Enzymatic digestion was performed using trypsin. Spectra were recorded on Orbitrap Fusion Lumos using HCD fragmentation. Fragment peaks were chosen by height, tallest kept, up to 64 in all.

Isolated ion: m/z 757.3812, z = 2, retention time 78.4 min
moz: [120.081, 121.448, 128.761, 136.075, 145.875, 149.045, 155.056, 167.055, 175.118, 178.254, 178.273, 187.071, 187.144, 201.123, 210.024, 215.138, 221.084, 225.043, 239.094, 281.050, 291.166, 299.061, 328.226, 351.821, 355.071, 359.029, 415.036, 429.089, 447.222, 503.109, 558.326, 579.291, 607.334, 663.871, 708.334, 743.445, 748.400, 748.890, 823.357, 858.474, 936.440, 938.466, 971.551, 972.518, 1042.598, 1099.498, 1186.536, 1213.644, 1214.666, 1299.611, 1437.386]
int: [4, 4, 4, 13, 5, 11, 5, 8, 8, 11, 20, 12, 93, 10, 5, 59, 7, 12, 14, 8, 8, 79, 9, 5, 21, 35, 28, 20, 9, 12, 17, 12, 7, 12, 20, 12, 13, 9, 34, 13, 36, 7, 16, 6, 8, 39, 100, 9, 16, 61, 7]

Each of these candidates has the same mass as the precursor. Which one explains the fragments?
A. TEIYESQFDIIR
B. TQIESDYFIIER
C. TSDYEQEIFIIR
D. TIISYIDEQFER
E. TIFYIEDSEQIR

Answer: D
The counts of b and y ions that match are 1 for A, 1 for B, 1 for C, 10 for D and 3 for E.

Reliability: firm, 99%
Annotation: 175.118 = y1, 579.291 = y4, 708.334 = y5, 823.357 = y6, 936.440 = y7, 1099.498 = y8, 1186.536 = y9, 1299.611 = y10, 215.138 = b2, 328.226 = b3, 187.144 = a2, 201.123 = internal IS, 120.081 = immonium F, 136.075 = immonium Y